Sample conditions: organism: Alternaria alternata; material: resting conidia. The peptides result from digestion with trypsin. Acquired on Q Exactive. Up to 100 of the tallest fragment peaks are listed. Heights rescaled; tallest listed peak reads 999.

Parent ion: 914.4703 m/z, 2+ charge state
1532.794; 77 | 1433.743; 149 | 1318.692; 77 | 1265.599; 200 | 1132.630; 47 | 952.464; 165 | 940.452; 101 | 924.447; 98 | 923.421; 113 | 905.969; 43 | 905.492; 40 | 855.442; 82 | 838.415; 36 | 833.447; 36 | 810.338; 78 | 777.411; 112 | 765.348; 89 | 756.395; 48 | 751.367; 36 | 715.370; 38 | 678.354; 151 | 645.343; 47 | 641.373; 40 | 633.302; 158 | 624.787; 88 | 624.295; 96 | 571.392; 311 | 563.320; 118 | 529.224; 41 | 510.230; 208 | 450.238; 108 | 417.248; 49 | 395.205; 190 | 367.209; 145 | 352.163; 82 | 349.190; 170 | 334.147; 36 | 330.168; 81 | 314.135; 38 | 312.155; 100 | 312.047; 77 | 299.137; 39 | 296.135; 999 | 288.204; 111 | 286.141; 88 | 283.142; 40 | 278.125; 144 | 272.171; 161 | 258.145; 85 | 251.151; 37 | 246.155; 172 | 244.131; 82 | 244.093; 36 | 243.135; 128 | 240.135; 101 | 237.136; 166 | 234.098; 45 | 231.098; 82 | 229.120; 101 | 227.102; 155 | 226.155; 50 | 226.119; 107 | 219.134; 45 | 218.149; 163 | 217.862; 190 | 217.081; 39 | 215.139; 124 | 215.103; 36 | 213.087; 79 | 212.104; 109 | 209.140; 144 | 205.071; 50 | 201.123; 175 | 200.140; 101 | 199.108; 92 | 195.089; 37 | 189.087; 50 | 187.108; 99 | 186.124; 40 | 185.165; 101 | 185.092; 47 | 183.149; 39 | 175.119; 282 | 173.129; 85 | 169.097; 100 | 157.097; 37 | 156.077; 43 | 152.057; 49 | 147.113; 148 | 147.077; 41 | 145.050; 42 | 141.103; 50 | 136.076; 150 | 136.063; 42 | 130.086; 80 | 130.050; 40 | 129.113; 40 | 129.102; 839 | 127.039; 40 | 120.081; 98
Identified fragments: {"147.113": "y1 +K", "218.149": "y2 +A", "349.190": "y3 +M", "450.238": "y4 +T", "563.320": "y5 +L", "678.354": "y6 +D", "777.411": "y7 +V", "1132.630": "y10 +NLK", "1318.692": "y12 +GE", "1433.743": "y13 +D", "1532.794": "y14 +V", "296.135": "b3 +TGH", "395.205": "b4 +V", "510.230": "b5 +D", "810.338": "b8 +GEN", "923.421": "b9 +L", "1265.599": "b12 +KVD", "633.302": "b12++", "129.102": "y1-H2O", "130.086": "y1-NH3", "200.140": "y2-H2O", "201.123": "y2-NH3", "855.442": "y16-NH3++", "278.125": "b3-H2O", "624.295": "b12-H2O++", "624.787": "b12-NH3++", "367.209": "a4", "312.155": "int(DLT-H2O)", "330.168": "int(DLT)", "352.163": "int(HVD)"}
Assignment: TGHVDGENLKVDLTMAK
Confidence: 0.99
PTMs: none | Theoretical neutral mass: 1826.9196 Da | Precursor error: +3.5 ppm | Share of listed intensity explained: 48% | Backbone bonds with an ion: 13 of 16 | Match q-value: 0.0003 | Order not shown by the fragments: T1-H3, G6-E7